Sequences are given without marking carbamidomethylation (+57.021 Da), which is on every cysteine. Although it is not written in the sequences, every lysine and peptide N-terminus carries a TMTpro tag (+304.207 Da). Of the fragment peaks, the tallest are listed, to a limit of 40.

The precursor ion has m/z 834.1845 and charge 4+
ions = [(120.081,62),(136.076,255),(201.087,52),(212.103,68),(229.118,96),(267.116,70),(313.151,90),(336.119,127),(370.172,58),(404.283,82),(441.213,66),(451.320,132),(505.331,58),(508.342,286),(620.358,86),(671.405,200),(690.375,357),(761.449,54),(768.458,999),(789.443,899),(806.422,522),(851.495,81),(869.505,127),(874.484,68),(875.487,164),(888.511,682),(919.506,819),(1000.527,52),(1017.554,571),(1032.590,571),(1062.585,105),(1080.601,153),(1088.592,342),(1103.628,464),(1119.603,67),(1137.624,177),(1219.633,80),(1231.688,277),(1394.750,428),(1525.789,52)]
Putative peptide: VTN[+0.9840]GELLAQYMAEAASELGPNTPYGK [very strong]
Mods: deamidation on N3; Elemental formula: C135[13C]14H235N31[15N]4O48S; Monoisotopic mass: 3332.7096 Da; Share of listed intensity explained: 66%; Cleavages seen: 18 of 25; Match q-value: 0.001; Measured neutral mass: 3332.709 Da; Order not shown by the fragments: G4-E5, A12-S16, E17-L18, P20-N21
Fragment annotation: 451.320 (y1 +K) | 508.342 (y2 +G) | 671.405 (y3 +Y) | 768.458 (y4 +P) | 869.505 (y5 +T) | 1080.601 (y7 +PN) | 1137.624 (y8 +G) | 690.375 (y10++ +EL) | 404.283 (b1 +V) | 505.331 (b2 +T) | 620.358 (b3 +N[+0.9840]) | 806.422 (b5 +GE) | 919.506 (b6 +L) | 1032.590 (b7 +L) | 1103.628 (b8 +A) | 1231.688 (b9 +Q) | 1394.750 (b10 +Y) | 1525.789 (b11 +M) | 851.495 (y5-H2O) | 1062.585 (y7-H2O) | 1119.603 (y8-H2O) | 201.087 (internal-AE) | 212.103 (internal-PN) | 313.151 (internal-PNT) | 370.172 (internal-GPNT) | 136.076 (imm Y)

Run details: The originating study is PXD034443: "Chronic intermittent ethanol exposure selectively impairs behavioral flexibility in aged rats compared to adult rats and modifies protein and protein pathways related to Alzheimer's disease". The sample was prepared from Rattus norvegicus. Enzymatic digestion was performed using trypsin. The experiment used Q Exactive HF as its mass spectrometer.